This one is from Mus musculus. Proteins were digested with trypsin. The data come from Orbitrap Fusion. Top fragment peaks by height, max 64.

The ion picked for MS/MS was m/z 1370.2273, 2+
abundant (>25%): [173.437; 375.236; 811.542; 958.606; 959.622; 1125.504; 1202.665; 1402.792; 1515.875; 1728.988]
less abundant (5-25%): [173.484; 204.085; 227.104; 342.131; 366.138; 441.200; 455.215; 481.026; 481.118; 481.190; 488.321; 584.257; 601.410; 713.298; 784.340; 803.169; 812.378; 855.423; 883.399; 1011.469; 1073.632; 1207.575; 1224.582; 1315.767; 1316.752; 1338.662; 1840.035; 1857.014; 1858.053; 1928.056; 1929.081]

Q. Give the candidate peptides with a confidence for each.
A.
#1 VPEDIEEAQNVISLEDFPILILSR: 99%

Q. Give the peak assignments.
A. 227.104 -> int. PE, 342.131 -> int. PED, 375.236 -> y3, 441.200 -> b4, 455.215 -> int. PEDI, 488.321 -> y4, 584.257 -> int. PEDIE, 601.410 -> y5, 713.298 -> int. PEDIEE, 811.542 -> y7, 812.378 -> b7, 883.399 -> b8, 958.606 -> y8, 959.622 -> y8+i, 1011.469 -> b9, 1073.632 -> y9, 1125.504 -> b10, 1202.665 -> y10, 1207.575 -> b11-NH3, 1224.582 -> b11, 1315.767 -> y11, 1316.752 -> y11+i, 1402.792 -> y12, 1515.875 -> y13, 1728.988 -> y15, 1840.035 -> y16-NH3, 1857.014 -> y16, 1928.056 -> y17, 1929.081 -> y17+i

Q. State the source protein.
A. Prolactin-7A1 (Prl7a1, O54830), residues 121 to 144.

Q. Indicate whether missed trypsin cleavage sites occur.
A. No.